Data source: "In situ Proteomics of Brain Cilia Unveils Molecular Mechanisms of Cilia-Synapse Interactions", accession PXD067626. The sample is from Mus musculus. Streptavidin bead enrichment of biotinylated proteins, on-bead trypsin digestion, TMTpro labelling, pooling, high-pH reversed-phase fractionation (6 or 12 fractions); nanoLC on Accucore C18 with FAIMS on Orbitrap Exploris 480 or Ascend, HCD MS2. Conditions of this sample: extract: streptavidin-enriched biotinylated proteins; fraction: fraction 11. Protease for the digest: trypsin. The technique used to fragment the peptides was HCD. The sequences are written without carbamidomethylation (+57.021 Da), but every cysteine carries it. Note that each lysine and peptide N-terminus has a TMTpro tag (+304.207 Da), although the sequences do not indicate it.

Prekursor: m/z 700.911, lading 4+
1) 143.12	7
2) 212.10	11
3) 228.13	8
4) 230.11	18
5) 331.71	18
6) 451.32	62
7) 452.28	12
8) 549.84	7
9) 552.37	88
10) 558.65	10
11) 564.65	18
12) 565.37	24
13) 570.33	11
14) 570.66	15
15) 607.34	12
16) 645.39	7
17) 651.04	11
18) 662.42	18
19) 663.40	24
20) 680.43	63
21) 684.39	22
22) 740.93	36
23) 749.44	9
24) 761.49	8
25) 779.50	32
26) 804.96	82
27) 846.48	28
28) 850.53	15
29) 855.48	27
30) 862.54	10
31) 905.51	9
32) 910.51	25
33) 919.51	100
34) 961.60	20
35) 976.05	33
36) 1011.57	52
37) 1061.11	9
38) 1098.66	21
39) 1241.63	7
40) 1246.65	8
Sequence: FLPTVVHPGDLQTQLAVQTK (99%)
Taxon: Mus musculus; Neutral mass: 2799.615 Da; Order not shown by the fragments: T4-V5, P8-D10
Peak annotations:
1) 143.12	7 <none>
2) 212.10	11 <internal-QT-H2O>
3) 228.13	8 <internal-VQ>
4) 230.11	18 <internal-QT>
5) 331.71	18 <y3-H2O 2+>
6) 451.32	62 <y1>
7) 452.28	12 <b1>
8) 549.84	7 <b7 2+>
9) 552.37	88 <y2>
10) 558.65	10 <none>
11) 564.65	18 <none>
12) 565.37	24 <b2>
13) 570.33	11 <none>
14) 570.66	15 <none>
15) 607.34	12 <none>
16) 645.39	7 <none>
17) 651.04	11 <none>
18) 662.42	18 <b3>
19) 663.40	24 <y3-NH3>
20) 680.43	63 <y3>
21) 684.39	22 <b10 2+>
22) 740.93	36 <b11 2+>
23) 749.44	9 <none>
24) 761.49	8 <y4-H2O>
25) 779.50	32 <y4>
26) 804.96	82 <b12 2+>
27) 846.48	28 <b13-H2O 2+>
28) 850.53	15 <y5>
29) 855.48	27 <b13 2+>
30) 862.54	10 <b5>
31) 905.51	9 <none>
32) 910.51	25 <b14-H2O 2+>
33) 919.51	100 <b14 2+>
34) 961.60	20 <b6>
35) 976.05	33 <b15 2+>
36) 1011.57	52 <b16 2+>
37) 1061.11	9 <b17 2+>
38) 1098.66	21 <b7>
39) 1241.63	7 <none>
40) 1246.65	8 <none>